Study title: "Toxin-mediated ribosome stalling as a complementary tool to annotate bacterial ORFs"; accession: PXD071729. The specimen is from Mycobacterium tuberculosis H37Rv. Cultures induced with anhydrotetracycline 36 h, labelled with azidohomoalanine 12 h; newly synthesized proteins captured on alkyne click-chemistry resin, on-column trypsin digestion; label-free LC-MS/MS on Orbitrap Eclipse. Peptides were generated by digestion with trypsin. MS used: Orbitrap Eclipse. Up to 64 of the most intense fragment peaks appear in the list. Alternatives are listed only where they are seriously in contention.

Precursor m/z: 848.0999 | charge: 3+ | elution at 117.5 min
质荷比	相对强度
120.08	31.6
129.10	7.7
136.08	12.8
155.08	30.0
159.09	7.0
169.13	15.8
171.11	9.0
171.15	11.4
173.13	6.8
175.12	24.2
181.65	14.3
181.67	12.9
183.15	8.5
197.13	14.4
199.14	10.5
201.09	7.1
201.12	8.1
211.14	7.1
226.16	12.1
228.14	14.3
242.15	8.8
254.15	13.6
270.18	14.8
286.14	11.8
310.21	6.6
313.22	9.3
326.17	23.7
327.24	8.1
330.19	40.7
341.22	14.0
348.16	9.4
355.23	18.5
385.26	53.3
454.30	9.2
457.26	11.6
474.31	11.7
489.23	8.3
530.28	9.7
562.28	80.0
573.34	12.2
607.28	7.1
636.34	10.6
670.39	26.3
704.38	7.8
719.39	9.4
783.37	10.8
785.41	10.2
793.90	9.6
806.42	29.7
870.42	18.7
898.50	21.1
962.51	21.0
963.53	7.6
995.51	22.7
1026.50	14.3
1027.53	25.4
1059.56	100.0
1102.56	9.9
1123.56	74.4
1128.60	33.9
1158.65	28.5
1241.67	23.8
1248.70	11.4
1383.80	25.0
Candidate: AGLFLAMQYPVEVPGVSM(+15.99)SNFLR
Match confidence: 90%
Also possible: none
Calculated monoisotopic mass: 2541.2760 Da; Mass error: +0.7 ppm; Bonds covered: 10 of 22; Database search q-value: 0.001; Precursor neutral mass: 2541.278 Da; Residues whose order the peaks leave open: A1-L3, F4-A6, Q8-Y9, P10-V13, G15-V16, S19-L22
Peaks accounted for: 120.08: immonium F, 136.08: immonium Y, 175.12: y1+, 242.15: b3+, 254.15: internal-VPG, 326.17: internal-PVE, 489.23: internal-YPVE, 530.28: y10-CH4SO++, 562.28: y10++, 573.34: b6+, 636.34: y5+, 704.38: b7+, 783.37: y6+, 806.42: y7-CH4SO+, 870.42: y7+, 962.51: y9-CH4SO+, 995.51: b9+, 1026.50: y9+, 1059.56: y10-CH4SO+, 1123.56: y10+
Looks chimeric with: VAGLDAGADDYLPKPFALEELLAR, charge 3, m/z 848.78; its peaks: 171.11: b2+, 228.14: b3+, 341.22: b4+, 1158.65: y10+, 1383.80: y12+